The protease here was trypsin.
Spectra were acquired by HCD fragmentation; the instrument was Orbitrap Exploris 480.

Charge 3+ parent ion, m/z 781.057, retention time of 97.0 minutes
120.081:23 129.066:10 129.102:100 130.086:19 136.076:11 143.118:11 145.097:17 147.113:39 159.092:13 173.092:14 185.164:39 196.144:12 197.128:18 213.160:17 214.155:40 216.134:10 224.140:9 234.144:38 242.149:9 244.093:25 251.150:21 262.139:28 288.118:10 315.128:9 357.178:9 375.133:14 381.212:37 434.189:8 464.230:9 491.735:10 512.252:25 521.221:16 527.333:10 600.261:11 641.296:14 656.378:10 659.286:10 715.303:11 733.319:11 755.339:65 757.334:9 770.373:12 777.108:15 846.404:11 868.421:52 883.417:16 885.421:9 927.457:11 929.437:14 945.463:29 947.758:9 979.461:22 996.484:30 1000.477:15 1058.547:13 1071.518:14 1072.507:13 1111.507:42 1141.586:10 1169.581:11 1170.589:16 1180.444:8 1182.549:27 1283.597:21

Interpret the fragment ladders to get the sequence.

The precursor has m/z 781.057 and charge 3+, which gives a neutral mass of 2340.149 Da.

y ladder as read from the C-terminus, with water plus a proton (19.018) as the base:
y1 147.113: +128.095 = K
y2 234.144: +87.031 = S
y3 381.212: +147.068 = F
y4 512.252: +131.040 = M
y5 641.296: +129.044 = E
y6 755.339: +114.043 = N
y7 868.421: +113.082 = L/I
y8 996.484: +128.063 = Q
y9 1111.507: +115.023 = D
y10 1182.549: +71.042 = A
y11 1283.597: +101.048 = T
Remainder from the last y ion to MH+: 1057.56 = residues left unassigned

b ions: N-terminus first, starting mass one proton (1.007):
b2 213.160: +212.153 = tentatively L/I + V, order unknown
b4 527.333: +314.173 = tentatively K + W, order unknown
b5 656.378: +129.045 = E
b? 945.463: +289.085 = tentatively C(+57.02) + E, order unknown
b? 1058.547: +113.084 = L/I

Partial sequence: {212.153}{314.173}E{289.085}LTADQLNEMFSK. L stands for leucine or isoleucine, which have the same mass.

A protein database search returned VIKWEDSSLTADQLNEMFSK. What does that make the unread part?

- VI: calculated 212.152, observed 212.153
- KW: calculated 314.174, observed 314.173
- DSS: calculated 289.091, observed 289.085
Peptide mass: 2340.131 Da (calculated).

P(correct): 90%
Fragment annotation:
y1: 147.113
y2: 234.144
y3: 381.212
y4: 512.252
y5: 641.296
y6: 755.339
y7: 868.421
y8: 996.484
y9: 1111.507
y10: 1182.549
y11: 1283.597
b2: 213.160
b4: 527.333
b5: 656.378
b8: 945.463
b9: 1058.547
y1-H2O: 129.102
y1-NH3: 130.086
y2-H2O: 216.134
y8-NH3: 979.461
b8-H2O: 927.457
b8-H2O²⁺: 464.230
b10-H2O: 1141.586
a2: 185.164
internal TA-CO: 145.097
internal TA: 173.092
internal QL-CO: 214.155
internal QL: 242.149
internal DQ: 244.093
internal TAD: 288.118
internal ADQ: 315.128
internal DQL: 357.178
internal NEM: 375.133
immonium F: 120.081
immonium W: 159.092